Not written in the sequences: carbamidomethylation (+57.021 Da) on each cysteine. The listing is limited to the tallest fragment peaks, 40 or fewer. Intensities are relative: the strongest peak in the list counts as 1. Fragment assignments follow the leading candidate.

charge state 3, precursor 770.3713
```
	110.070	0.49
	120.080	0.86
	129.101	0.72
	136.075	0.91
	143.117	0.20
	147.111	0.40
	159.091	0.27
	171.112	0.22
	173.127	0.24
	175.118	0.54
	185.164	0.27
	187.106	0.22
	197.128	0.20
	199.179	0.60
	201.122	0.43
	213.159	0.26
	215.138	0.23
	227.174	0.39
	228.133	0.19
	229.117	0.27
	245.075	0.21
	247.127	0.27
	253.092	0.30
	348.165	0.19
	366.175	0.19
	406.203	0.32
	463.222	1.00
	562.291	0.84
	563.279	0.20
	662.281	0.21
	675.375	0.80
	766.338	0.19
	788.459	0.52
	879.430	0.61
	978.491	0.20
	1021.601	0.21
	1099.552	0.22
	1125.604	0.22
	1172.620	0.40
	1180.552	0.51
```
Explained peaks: 175.118 is y1 +R, 406.203 is y4 +GSS, 463.222 is y5 +G, 562.291 is y6 +V, 675.375 is y7 +L, 788.459 is y8 +I, 662.281 is b7
Candidate: AM[Oxidation]SDAGLSNSDIDEVILVGGSSR 90%
Matched intensity: 27% | Order not fixed by the main ion series: A1-L7, S8-V15, G20-S22

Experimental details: Sample details: organism: human gut metagenome; material: feces (ex vivo cultured gut microbiota). For digestion, trypsin was used. Recorded with HCD fragmentation (instrument: Orbitrap Exploris 480).